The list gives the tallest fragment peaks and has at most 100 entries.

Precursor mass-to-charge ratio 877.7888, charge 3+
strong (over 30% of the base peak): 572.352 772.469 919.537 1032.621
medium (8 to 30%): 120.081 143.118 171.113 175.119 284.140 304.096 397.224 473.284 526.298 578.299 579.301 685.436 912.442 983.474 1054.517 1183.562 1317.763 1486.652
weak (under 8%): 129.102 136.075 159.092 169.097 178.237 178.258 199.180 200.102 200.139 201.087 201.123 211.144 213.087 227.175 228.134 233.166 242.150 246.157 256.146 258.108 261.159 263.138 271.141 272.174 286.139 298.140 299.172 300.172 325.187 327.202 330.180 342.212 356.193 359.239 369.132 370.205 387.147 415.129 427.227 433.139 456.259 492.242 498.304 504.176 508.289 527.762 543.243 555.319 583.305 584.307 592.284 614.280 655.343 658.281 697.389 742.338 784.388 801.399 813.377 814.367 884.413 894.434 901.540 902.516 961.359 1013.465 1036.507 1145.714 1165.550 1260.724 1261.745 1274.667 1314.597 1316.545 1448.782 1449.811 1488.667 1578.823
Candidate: AVAGAGVEEQAAEMGDLLFSLVNLAR (almost certain)
Modified residues: none; Elemental formula: C114H187N31O38S; Calculated mass: 2630.3374 Da; Bonds covered: 24 of 25; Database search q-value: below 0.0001; Neutral mass: 2630.345 Da
Explained peaks: 120.081 -> F immonium, 143.118 -> a2+, 171.113 -> b2+, 175.119 -> y1+, 199.180 -> int LL-CO, 200.102 -> int QA, 200.139 -> int NL-CO, 201.087 -> int AE, 201.123 -> int SL, 227.175 -> int LL, 228.134 -> int NL, 233.166 -> int LF-CO, 242.150 -> b3+, 246.157 -> y2+, 258.108 -> int EQ, 261.159 -> int LF, 271.141 -> int QAA, 286.139 -> int GVE, 299.172 -> b4+, 304.096 -> int MGD, 327.202 -> int LVN, 342.212 -> y3-NH3+, 359.239 -> y3+, 370.205 -> b5+, 427.227 -> b6+, 433.139 -> int EMGD, 456.259 -> y4-NH3+, 473.284 -> y4+, 498.304 -> a7+, 508.289 -> b7-H2O+, 526.298 -> b7+, 555.319 -> y5-NH3+, 572.352 -> y5+, 655.343 -> b8+, 685.436 -> y6+, 772.469 -> y7+, 784.388 -> b9+, 894.434 -> b10-H2O+, 902.516 -> y8-NH3+, 912.442 -> b10+, 919.537 -> y8+, 983.474 -> b11+, 1032.621 -> y9+, 1036.507 -> b12-H2O+, 1054.517 -> b12+, 1145.714 -> y10+, 1165.550 -> b13-H2O+, 1183.562 -> b13+, 1260.724 -> y11+, 1314.597 -> b14+, 1317.763 -> y12+, 1448.782 -> y13+, 1486.652 -> b16+

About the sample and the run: The sample was obtained from Moorella thermoacetica ATCC 39073. The sample: strain: ATCC 39073. The proteins were cleaved with trypsin. Data were collected with HCD fragmentation on Orbitrap Fusion Lumos.